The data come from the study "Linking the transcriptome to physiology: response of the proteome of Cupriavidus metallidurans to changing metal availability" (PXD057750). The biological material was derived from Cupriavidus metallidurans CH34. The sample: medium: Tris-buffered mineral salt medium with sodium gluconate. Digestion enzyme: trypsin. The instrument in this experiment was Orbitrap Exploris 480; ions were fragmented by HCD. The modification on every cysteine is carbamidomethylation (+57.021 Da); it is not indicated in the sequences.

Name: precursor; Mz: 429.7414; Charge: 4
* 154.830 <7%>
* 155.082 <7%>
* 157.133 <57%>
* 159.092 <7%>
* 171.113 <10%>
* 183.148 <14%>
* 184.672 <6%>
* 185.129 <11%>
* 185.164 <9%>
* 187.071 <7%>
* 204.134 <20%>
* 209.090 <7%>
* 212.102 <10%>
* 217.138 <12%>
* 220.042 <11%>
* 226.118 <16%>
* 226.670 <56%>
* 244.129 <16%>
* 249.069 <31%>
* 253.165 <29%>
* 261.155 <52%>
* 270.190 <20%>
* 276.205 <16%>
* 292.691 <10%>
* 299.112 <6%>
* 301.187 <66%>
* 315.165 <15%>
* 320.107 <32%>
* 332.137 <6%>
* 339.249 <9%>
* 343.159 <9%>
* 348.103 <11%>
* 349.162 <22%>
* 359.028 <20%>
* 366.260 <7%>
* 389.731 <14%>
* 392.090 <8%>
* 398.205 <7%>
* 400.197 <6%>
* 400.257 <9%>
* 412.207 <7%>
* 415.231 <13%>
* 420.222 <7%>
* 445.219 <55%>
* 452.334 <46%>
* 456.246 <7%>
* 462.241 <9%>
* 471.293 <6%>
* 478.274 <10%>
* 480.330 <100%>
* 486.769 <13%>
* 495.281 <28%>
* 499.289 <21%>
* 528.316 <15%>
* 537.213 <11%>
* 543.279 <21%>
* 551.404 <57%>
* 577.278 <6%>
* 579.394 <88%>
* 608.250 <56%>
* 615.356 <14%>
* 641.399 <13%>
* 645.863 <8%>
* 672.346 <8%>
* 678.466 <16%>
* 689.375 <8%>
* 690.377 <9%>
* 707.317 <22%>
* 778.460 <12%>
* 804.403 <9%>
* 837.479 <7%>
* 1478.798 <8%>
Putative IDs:
  AIKDALDPNHILNPGK (0.99)
PTMs: none
Elemental formula: C76H126N22O23
Mass error: -0.1 ppm
Matched intensity: 25%
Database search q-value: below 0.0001
Protein match: D-lactate dehydrogenase (cytochrome) (dld, Q1LJ79)
Protein positions: 474-489
Organism: Cupriavidus metallidurans
Precursor neutral mass: 1714.936 Da
Order not fixed by the main ion series: A1-I2, K3-A5, L6-D7, P8-N9, G15-K16
Explained peaks:
  301.187 y_3
  157.133 a_2
  495.281 y_9++
  349.162 int PNH
  499.289 b_5
  204.134 y_2
  315.165 int KDA
  528.316 y_5
  389.731 y_7++
  641.399 y_6
  486.769 y_9-NH3++
  415.231 y_4
  778.460 y_7
  185.129 b_2
  478.274 int NHIL
  689.375 int PNHILN
  398.205 y_4-NH3
  471.293 a_5